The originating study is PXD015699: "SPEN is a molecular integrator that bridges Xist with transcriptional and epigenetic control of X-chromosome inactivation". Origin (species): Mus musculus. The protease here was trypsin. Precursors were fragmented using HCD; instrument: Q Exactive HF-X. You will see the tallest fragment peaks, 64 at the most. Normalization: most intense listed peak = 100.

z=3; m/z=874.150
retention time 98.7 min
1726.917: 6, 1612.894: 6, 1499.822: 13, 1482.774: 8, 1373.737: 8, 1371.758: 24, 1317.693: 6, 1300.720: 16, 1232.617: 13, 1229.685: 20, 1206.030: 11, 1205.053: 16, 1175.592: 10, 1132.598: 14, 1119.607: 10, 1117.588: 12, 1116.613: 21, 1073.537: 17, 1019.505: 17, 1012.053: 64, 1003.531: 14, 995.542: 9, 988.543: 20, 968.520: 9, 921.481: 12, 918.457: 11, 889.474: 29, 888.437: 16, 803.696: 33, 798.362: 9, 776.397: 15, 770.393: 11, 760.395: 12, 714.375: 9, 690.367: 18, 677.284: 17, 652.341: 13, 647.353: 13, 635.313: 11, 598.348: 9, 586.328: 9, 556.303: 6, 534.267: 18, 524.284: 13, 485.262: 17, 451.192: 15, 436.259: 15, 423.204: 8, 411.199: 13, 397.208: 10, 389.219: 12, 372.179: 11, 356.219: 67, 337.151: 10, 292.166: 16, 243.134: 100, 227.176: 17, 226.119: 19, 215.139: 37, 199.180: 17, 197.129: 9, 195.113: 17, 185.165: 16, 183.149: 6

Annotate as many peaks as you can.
{"y3+": 397.208, "y4+": 534.267, "y5+": 647.353, "y6+": 776.397, "y7+": 889.474, "y8+": 988.543, "y9+": 1116.613, "y10+": 1229.685, "y11+": 1300.720, "y12+": 1371.758, "y13+": 1499.822, "y14+": 1612.894, "y18++": 1012.053, "b2+": 243.134, "b3+": 356.219, "b5+": 598.348, "y13-NH3+": 1482.774, "y18-NH3++": 1003.531, "b13-H2O+": 1373.737, "a2+": 215.139, "internal-LL-CO": 199.180, "internal-PQ": 226.119, "internal-LL": 227.176, "internal-PQAN": 411.199, "internal-ELLE": 485.262, "internal-PQANL": 524.284, "internal-PQANLQ": 652.341}

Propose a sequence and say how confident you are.
  LELLEPQANLQAALQVLELHYSK: high, 99%

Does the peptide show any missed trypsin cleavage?
None were missed.

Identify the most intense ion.
m/z 243.134: b2+, the first 2 residues (LE), charge 1+.